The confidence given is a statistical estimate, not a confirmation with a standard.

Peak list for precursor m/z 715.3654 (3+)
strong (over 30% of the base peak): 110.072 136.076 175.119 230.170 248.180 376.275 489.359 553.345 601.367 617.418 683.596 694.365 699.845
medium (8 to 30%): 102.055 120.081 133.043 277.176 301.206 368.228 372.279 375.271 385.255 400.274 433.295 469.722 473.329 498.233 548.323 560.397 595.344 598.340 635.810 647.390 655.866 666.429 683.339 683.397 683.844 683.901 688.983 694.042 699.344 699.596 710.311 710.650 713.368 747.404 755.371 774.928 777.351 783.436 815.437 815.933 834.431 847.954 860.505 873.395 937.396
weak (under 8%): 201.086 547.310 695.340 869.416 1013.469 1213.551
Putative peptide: [TMT6plex]-AFFC[Carbamidomethyl]NSGAEANEGAIK[TMT6plex], very high, 99%
Calculated monoisotopic mass: 2143.0774 Da | Error: -1.4 ppm | Backbone bonds with an ion: 11 of 15 | Source protein: Acetylornithine aminotransferase (argD, A0A6P1ZEB4) | Position in protein: 101-116 | Species: Oceanidesulfovibrio marinus
Fragment matches:
- y1, 376.275
- tag ion, 230.170
- y4, 617.418
- y2, 489.359
- imm. F, 120.081
- imm. C(cam), 133.043
- y3, 560.397
- b3, 595.344
- b1, 301.206
- y6, 860.505
- imm. E, 102.055
- b4, 755.371
- b5, 869.416
- b7, 1013.469
- b9, 1213.551

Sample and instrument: The sample was sourced from Oceanidesulfovibrio marinus. Experimental condition: run type: fraction series; strain: CS1; material: cells. Peptides were generated by digestion with trypsin. The instrument in this experiment was Q Exactive Plus; ions were fragmented by HCD.